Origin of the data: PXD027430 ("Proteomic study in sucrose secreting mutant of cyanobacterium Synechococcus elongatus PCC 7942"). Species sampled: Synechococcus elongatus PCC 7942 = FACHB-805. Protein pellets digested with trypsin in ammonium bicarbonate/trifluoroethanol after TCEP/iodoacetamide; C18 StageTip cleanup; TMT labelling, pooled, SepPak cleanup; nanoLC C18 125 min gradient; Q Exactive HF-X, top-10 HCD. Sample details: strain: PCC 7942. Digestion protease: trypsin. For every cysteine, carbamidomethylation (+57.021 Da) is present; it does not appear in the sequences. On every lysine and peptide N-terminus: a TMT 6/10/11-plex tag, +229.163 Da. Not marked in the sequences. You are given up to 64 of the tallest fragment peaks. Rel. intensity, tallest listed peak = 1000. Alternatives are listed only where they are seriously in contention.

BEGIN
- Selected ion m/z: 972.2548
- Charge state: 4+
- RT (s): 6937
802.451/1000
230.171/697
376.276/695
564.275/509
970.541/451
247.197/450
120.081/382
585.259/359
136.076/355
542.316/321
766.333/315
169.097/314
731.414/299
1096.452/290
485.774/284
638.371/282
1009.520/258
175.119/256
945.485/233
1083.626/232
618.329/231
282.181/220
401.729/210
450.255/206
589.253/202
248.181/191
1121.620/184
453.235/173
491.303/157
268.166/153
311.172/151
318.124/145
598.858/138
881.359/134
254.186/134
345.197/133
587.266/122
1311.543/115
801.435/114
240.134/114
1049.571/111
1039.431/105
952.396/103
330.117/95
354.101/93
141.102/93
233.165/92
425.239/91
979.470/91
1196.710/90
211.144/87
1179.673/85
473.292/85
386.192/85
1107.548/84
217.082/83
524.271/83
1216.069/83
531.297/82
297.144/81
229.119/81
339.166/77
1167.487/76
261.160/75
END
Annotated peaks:
ion	m/z
y1 +R	175.12
y6	564.28
y8 +SD	766.33
y9 +D	881.36
y10 +A	952.40
y11 +S	1039.43
y12 +G	1096.45
y13 +A	1167.49
y15 +GS	1311.54
y19(2+)	979.47
b3 +TAE	531.30
b4 +S	618.33
b5 +I	731.41
b6 +A	802.45
b8 +PA	970.54
b9 +I	1083.63
b10 +L	1196.71
int(APA)	240.13
int(IAP)	282.18
imm F	120.08
tag ion	230.17
Assignment: TAESIAPAILFIDELDKAFAGSAGSADSDGGTSSR
Match probability: 0.90
Modified residues: only the fixed ones
Error: +5.5 ppm
Backbone bonds with an ion: 17 of 34
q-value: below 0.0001
Source protein: Uncharacterized AAA domain-containing protein ycf46 (Synpcc7942_0417, Q31R70)
Residues: 314-348
Neutral mass: 3884.990 Da
Stretches of unproven order: T1-E3, P7-A8, F11-D16, K17-A20, G21-S22, S28-D29, G30-S34